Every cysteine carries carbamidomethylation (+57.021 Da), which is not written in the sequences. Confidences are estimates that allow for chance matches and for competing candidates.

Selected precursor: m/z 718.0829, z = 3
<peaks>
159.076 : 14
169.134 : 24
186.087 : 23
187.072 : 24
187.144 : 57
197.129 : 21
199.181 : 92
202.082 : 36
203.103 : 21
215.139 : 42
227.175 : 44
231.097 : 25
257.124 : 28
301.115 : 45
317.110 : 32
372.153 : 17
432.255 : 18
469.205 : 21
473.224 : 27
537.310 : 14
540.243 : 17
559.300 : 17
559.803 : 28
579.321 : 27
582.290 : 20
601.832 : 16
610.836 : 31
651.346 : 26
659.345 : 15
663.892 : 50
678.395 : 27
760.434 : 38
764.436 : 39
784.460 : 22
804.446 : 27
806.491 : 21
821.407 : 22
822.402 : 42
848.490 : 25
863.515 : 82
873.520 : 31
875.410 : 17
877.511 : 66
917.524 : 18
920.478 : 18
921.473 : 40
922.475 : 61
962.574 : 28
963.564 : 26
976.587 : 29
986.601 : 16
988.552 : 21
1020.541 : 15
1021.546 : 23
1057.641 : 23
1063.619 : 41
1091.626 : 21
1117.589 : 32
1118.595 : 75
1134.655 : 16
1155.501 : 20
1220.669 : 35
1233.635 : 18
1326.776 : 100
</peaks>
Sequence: IITEGAGALPTAAILSGKINNK
Probability: 90%
PTMs: none
Molecular formula: C95H166N26O30
Mass error: +0.3 ppm
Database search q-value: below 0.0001
From protein: L-threonine dehydratase catabolic TdcB (ilvA_1, X5DUS6)
Explained peaks: internal GAG 186.087, a_2+ 199.181, b_2+ 227.175, internal GAGA 257.124, y_13++ 663.892, y_7+ 760.434, y_16++ 784.460, y_18++ 848.490, y_8+ 873.520, y_9+ 986.601, y_10+ 1057.641, y_13+ 1326.776

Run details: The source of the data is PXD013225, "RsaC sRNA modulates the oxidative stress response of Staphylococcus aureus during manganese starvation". The sample was obtained from Staphylococcus aureus. Sample conditions: material: cytoplasmic proteins; method: label-free nanoLC-MS/MS. Proteolysis was carried out with trypsin.